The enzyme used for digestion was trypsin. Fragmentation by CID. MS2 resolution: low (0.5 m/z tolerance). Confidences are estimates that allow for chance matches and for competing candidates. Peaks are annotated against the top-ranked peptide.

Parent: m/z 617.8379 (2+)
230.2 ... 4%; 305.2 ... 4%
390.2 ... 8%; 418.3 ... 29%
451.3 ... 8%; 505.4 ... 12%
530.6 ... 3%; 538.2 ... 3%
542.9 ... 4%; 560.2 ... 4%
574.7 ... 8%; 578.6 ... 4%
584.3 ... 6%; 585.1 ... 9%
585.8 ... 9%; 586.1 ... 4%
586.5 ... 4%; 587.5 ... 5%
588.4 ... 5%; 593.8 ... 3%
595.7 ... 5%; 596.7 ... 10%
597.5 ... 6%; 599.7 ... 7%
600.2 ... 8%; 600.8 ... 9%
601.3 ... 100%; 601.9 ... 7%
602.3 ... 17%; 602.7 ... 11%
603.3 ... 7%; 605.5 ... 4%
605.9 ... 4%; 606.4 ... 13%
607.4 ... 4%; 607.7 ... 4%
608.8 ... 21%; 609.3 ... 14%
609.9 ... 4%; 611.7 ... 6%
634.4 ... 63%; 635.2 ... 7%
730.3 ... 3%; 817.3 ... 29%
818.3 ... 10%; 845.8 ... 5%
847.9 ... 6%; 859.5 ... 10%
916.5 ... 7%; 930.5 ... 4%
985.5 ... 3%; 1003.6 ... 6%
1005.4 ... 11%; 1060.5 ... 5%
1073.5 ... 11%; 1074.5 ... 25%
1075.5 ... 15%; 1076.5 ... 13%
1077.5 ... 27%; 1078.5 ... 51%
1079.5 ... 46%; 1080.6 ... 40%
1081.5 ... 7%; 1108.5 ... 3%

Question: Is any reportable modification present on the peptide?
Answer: Yes, this peptide carries a TMTpro tag on the N-terminus.

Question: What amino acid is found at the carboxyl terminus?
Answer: Arginine, symbol R.

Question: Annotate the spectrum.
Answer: a1 = 390.2 | b1 = 418.3 | b2 = 505.4 | y6-NH3 = 584.3 | y6 = 601.3 | a3 = 606.4 | precursor-H2O^2+ = 608.8 | b3 = 634.4 | b3 isotope = 635.2 | y7 = 730.3 | y8 = 817.3 | y8 isotope = 818.3 | b5 = 859.5 | b6 = 916.5 | b7-H2O = 985.5 | b7 = 1003.6 | b8 = 1060.5

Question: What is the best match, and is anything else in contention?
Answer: (tmtpro)-LSEPQGSGR - 99%

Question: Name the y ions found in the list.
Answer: y6, y7 and y8.